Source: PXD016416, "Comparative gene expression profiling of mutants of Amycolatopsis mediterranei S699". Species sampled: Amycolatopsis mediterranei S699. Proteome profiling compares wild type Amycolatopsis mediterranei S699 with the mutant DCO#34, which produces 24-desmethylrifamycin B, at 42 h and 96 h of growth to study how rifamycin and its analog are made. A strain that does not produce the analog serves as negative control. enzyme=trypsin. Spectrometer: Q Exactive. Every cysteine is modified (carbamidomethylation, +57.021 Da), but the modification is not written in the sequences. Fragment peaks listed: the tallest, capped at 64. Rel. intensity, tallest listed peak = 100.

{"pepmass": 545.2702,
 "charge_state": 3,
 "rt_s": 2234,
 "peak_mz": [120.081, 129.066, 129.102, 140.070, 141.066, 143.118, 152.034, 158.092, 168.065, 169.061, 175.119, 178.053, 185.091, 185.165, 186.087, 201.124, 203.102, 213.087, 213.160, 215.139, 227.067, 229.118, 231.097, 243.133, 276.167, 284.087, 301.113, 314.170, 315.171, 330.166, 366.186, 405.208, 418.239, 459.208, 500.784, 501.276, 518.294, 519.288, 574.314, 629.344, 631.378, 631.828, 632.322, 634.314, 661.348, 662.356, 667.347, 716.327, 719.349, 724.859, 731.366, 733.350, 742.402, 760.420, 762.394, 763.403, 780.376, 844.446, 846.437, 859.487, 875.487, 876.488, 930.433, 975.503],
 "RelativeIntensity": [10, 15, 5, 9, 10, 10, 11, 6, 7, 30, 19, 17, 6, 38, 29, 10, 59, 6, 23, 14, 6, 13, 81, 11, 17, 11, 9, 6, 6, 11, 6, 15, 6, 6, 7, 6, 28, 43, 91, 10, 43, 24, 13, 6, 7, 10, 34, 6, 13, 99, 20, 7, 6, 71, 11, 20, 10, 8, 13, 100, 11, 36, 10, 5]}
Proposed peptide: GQDADFRLPDTGVSR (prob. 99%)
Chemical formula: C68H108N22O25; Precursor error: +1.9 ppm; Matched intensity: 36%; Cleavages seen: 11 of 14; Organism: Amycolatopsis mediterranei; Neutral mass: 1632.789 Da; Order not shown by the fragments: G1-Q2, G12-S14
Matched peaks:
724.859 → y13^2
574.314 → y10^2
519.288 → y5
667.347 → y12^2
169.061 → b2-NH3
186.087 → b2
631.828 → y11^2
731.366 → y7
175.119 → y1
284.087 → b3-NH3
120.081 → imm(F)
780.376 → y14-NH3^2
301.113 → b3
844.446 → y8
500.784 → y9^2
418.239 → y4
634.314 → y6
158.092 → a2
366.186 → y7^2
501.276 → y5-H2O
Apparently also in the isolation window: TEVELLETR, charge 2, m/z 545.29; its peaks: b2 231.097, y2 276.167, b3 330.166, y3 405.208, b4 459.208, y4 518.294, y5 631.378, y6 760.420, y7 859.487